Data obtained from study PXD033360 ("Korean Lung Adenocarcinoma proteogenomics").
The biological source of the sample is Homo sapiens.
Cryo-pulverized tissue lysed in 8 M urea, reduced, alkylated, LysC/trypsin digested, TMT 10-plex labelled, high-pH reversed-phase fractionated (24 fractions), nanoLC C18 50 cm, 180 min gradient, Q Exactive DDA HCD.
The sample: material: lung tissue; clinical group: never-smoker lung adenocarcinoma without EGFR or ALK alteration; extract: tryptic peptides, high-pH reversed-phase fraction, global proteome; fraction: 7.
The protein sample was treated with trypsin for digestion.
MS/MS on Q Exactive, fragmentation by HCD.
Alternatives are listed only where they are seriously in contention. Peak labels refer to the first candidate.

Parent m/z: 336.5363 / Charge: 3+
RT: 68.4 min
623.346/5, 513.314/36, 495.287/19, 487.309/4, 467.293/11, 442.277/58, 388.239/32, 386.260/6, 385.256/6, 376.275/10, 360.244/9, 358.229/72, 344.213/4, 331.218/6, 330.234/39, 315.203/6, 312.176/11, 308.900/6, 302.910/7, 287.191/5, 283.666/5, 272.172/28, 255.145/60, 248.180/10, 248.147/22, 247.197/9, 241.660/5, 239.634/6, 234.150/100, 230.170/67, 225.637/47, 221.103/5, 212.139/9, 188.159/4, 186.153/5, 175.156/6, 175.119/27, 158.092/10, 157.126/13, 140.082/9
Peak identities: y1 (175.119), y2 (272.172), y3 (385.256), y4 (442.277), y5 (513.314), b1 (358.229), b2 (495.287), b2++ (248.147), b3++ (283.666), b4 (623.346), b4++ (312.176), y1-NH3 (158.092), y2-NH3 (255.145), b2-NH3++ (239.634), a1 (330.234), a2 (467.293), cleaved tag (230.170)
Peptide call: [+229.1629]-QHAGLPR, probability 99%
Mods: a TMT 6/10/11-plex tag on the N-terminus | Elemental formula: C41[13C]4H75N14[15N]O11 | Theoretical neutral mass: 1006.5875 Da | Error: -0.4 ppm | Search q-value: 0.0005 | Protein match: Succinate dehydrogenase assembly factor 1, mitochondrial (SDHAF1, A6NFY7) | Protein positions: 38-44 | Organism: Homo sapiens | Measured neutral mass: 1006.587 Da | Order taken from the database: none